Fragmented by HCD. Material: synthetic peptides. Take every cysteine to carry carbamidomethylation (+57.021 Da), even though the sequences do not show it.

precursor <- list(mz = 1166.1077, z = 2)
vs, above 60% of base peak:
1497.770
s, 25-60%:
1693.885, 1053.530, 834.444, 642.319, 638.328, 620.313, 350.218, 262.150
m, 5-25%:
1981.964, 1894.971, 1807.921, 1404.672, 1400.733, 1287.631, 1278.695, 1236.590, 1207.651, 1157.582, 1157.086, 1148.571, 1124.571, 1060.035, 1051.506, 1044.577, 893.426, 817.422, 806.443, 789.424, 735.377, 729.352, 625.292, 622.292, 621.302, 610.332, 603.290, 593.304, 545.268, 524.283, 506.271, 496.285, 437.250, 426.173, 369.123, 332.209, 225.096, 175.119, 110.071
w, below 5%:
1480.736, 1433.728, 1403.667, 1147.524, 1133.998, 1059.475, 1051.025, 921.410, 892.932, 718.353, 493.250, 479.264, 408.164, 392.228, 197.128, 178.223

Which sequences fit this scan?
{"VLHSSNPVPLYAPNLSPPADSR": "99%"}

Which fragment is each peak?
110.071 is H immonium; 175.119 is y1; 197.128 is int PV; 225.096 is int HS; 262.150 is y2; 332.209 is b3-H2O; 350.218 is b3; 426.173 is int HSSN; 437.250 is b4; 496.285 is a5; 506.271 is b5-H2O; 524.283 is b5; 545.268 is y5; 610.332 is a6; 620.313 is b6-H2O; 621.302 is b6-NH3; 625.292 is y6-NH3; 638.328 is b6; 642.319 is y6; 718.353 is b7-NH3; 729.352 is y7; 735.377 is b7; 817.422 is b8-NH3; 834.444 is b8; 1044.577 is b10; 1051.025 is y20-H2O 2+; 1051.506 is y20-NH3 2+; 1053.530 is y10; 1060.035 is y20 2+; 1124.571 is y11; 1157.582 is parent-NH3 2+; 1207.651 is b11; 1278.695 is b12; 1287.631 is y12; 1480.736 is y14-NH3; 1497.770 is y14; 1693.885 is y16; 1807.921 is y17; 1894.971 is y18

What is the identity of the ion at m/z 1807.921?
m/z 1807.921 is due to y17, that is, the last 17 residues (NPVPLYAPNLSPPADSR), charge 1+.

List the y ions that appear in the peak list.
y1, y2, y5, y6, y7, y10, y11, y12, y14, y16, y17, y18 and y20.

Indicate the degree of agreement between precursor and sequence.
Compared with the calculated m/z (1166.1082), the error amounts to -0.4 ppm.

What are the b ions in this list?
b3, b4, b5, b6, b7, b8, b10, b11 and b12.